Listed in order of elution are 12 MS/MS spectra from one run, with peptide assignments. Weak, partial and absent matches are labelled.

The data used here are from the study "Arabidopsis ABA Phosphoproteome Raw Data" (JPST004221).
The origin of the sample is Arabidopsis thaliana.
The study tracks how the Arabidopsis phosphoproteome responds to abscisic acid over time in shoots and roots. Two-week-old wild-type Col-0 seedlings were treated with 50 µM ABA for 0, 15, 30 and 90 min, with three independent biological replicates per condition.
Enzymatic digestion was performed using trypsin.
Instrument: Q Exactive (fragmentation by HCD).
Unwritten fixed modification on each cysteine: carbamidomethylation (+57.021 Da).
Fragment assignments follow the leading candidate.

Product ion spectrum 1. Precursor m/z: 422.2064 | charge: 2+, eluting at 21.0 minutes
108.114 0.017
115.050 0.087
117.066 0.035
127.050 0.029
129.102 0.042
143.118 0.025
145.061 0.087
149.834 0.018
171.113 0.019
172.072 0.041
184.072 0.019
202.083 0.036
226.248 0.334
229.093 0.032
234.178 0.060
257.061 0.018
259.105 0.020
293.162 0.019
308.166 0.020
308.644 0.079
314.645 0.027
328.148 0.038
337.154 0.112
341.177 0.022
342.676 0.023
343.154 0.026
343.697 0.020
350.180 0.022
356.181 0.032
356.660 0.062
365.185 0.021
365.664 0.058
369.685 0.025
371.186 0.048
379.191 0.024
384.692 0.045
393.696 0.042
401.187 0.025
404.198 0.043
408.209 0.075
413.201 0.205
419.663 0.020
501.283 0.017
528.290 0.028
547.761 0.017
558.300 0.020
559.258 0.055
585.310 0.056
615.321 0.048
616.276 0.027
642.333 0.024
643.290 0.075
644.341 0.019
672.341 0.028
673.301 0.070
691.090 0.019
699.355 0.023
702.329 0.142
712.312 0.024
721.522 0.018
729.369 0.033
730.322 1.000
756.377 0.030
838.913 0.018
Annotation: nothing assigned
Peptide: unidentified

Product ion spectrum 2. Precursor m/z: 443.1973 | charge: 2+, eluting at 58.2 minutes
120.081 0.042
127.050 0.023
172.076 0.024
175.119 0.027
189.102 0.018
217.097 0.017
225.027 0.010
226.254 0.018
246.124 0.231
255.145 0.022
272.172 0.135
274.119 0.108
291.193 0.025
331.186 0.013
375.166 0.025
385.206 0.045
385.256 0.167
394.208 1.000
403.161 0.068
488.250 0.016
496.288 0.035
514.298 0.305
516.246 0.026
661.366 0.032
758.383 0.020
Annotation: 175.119 y1 +R, 272.172 y2 +P, 385.256 y3 +L, 514.298 y4 +E, 661.366 y5 +F, 331.186 y5^2, 225.027 b2 +GS[Phospho], 255.145 y2-NH3, 496.288 y4-H2O, 127.050 b2-H3PO4, 274.119 b3-H3PO4, 403.161 b4-H3PO4, 516.246 b5-H3PO4, 394.208 p-H3PO4^2, 120.081 imm(F)
Peptide: GS[Phospho]FELPR
Confidence: 0.95
PTMs: phosphorylation on S2
Error: +0.8 ppm
Share of listed intensity explained: 82%

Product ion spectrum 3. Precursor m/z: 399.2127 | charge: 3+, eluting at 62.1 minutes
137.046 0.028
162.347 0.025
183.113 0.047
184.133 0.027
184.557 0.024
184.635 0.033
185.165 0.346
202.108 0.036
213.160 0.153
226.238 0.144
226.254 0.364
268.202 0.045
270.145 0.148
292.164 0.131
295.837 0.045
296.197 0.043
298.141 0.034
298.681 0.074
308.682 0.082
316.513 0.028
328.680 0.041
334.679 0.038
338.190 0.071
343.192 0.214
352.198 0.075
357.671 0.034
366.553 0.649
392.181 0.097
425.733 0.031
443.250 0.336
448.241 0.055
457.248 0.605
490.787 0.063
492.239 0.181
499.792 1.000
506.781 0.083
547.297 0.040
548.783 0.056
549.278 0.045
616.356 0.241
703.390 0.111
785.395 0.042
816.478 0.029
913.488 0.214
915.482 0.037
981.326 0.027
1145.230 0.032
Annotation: nothing assigned
Peptide: no reliable match

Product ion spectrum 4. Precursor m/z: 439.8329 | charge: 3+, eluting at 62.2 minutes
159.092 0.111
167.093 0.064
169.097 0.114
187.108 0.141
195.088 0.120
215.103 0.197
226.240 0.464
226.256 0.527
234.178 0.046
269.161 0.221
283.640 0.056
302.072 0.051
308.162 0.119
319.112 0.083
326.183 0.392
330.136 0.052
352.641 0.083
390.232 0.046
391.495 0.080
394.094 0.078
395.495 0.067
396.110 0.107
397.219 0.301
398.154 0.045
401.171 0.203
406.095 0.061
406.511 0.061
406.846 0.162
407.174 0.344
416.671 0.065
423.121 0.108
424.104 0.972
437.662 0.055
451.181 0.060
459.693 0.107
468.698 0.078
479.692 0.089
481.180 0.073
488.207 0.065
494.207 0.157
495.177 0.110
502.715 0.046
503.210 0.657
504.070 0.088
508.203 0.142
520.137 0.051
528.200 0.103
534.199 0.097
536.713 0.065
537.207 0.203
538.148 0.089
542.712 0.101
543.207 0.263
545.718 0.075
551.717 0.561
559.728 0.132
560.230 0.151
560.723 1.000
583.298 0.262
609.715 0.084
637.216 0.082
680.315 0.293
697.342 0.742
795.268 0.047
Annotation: nothing assigned
Peptide: not identified

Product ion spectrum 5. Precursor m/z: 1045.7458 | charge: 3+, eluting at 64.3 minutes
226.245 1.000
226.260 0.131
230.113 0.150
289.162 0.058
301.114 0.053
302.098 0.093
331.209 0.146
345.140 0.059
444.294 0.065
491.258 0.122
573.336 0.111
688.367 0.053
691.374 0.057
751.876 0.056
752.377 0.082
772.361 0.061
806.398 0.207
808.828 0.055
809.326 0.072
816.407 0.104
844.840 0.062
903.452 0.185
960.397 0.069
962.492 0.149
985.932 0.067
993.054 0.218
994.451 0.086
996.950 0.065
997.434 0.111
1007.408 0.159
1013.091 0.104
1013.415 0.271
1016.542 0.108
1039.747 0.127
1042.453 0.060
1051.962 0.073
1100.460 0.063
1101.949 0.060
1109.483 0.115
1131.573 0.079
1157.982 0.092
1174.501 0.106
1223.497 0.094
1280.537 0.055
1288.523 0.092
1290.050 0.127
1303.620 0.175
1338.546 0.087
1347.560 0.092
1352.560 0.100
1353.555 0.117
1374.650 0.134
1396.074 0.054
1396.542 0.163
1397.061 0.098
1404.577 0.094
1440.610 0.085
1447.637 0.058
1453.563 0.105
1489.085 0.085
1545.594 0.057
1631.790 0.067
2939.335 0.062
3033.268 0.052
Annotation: nothing assigned
Peptide: no confident match

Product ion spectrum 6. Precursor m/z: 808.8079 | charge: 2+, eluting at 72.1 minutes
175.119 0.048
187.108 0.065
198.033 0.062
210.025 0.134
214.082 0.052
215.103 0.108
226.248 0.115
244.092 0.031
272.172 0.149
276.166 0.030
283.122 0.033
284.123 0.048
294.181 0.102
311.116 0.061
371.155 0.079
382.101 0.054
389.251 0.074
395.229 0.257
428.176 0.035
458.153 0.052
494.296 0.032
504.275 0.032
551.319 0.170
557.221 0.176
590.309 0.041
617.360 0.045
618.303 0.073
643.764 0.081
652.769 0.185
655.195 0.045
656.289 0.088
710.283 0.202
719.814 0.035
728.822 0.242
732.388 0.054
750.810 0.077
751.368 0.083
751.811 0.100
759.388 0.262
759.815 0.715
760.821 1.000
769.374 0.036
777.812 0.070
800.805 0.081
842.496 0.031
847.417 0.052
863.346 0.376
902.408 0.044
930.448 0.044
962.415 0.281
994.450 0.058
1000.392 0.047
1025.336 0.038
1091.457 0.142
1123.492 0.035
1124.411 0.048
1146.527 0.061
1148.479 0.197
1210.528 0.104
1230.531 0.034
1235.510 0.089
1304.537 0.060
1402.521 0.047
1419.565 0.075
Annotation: 1402.521 y11, 215.103 b2 +VD, 382.101 b3 +S[Phospho], 1304.537 y11-H3PO4, 652.769 y11-H3PO4^2, 1419.565 y12-H3PO4, 710.283 y12-H3PO4^2, 284.123 b3-H3PO4, 371.155 b4-H3PO4, 187.108 a2
Peptide: VDS[Phospho]SRDS[Phospho]CFKAGK
Confidence: 0.30
Not ruled out: VDS[Phospho]S[Phospho]RDSCFKAGK (0.10)
The site of the modification is ambiguous.

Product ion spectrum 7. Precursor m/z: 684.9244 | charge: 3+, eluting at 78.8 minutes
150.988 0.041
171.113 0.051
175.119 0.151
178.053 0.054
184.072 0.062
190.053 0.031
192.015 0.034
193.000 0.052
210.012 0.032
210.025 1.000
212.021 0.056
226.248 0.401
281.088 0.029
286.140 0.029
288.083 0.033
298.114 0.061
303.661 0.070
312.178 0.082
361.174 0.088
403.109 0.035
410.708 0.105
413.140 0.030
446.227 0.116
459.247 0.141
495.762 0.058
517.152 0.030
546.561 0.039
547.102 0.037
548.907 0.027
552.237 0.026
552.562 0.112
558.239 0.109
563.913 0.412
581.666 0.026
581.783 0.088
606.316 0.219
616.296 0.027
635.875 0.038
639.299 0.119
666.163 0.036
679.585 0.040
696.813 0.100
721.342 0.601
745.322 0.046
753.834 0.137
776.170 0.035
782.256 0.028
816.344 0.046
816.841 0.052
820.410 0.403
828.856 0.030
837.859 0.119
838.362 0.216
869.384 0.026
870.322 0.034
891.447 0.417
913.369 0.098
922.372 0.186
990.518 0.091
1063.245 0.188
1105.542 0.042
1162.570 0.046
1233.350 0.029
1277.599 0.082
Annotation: nothing assigned
Peptide: not identified

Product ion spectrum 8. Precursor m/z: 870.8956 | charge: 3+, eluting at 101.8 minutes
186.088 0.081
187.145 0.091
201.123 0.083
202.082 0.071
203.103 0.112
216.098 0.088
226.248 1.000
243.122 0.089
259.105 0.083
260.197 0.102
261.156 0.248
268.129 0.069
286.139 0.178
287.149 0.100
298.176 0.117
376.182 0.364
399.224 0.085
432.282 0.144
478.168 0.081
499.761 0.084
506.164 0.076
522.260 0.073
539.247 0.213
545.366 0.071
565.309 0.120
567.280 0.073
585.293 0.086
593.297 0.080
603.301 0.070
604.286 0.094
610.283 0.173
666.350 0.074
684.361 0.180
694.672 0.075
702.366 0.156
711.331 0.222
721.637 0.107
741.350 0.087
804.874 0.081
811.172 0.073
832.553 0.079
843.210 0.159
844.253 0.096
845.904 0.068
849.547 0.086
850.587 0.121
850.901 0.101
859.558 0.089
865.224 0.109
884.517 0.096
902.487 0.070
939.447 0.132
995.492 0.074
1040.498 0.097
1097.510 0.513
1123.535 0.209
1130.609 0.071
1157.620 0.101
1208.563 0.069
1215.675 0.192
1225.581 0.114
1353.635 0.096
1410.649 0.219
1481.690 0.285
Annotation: nothing assigned
Peptide: no confident match

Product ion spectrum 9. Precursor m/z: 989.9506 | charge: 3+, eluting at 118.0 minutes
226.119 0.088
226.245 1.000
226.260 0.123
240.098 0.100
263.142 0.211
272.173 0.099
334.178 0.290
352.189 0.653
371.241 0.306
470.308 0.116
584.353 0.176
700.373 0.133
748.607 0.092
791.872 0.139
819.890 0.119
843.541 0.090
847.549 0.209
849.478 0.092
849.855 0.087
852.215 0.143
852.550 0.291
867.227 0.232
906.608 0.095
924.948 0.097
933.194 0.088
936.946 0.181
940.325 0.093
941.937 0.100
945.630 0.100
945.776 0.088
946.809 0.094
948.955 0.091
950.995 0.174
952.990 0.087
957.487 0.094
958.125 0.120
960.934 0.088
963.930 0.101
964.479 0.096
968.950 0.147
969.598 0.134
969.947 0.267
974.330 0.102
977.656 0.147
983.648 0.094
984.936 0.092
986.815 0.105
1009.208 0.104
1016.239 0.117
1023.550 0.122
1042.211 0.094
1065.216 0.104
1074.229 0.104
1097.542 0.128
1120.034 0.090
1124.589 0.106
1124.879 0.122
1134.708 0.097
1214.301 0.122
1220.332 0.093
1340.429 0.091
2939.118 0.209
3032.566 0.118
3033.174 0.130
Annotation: nothing assigned
Peptide: no reliable match

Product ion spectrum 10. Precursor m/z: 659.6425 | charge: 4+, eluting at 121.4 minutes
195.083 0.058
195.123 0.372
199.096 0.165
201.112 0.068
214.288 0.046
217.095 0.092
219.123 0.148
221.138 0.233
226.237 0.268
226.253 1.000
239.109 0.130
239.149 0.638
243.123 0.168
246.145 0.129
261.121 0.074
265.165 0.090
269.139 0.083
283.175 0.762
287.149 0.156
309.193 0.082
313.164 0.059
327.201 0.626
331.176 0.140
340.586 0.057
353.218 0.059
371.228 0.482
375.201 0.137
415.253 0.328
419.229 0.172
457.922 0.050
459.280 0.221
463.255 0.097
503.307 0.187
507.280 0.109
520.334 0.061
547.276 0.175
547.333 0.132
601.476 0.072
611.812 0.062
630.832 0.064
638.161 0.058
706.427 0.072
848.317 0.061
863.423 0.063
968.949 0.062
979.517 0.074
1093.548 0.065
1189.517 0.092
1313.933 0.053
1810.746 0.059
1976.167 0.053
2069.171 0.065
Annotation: nothing assigned
Peptide: no reliable match

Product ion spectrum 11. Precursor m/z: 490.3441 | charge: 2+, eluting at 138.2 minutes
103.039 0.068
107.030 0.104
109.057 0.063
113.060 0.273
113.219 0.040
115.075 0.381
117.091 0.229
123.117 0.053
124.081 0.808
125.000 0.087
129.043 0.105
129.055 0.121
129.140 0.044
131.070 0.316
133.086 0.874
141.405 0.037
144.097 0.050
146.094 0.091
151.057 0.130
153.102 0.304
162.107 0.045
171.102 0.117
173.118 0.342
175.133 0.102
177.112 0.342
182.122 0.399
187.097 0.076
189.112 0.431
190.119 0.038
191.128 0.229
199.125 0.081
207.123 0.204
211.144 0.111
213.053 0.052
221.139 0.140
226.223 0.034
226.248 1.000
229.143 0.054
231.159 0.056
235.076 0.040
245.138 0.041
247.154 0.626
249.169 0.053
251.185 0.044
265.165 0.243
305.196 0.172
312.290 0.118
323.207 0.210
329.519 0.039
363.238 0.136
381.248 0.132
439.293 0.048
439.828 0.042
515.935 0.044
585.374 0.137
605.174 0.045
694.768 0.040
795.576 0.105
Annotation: nothing assigned
Peptide: unknown

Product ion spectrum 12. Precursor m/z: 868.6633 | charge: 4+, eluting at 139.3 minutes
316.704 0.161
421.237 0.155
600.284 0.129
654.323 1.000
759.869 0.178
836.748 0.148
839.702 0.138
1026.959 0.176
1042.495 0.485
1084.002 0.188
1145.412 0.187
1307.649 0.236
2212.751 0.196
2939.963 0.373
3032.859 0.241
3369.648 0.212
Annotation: nothing assigned
Peptide: no reliable match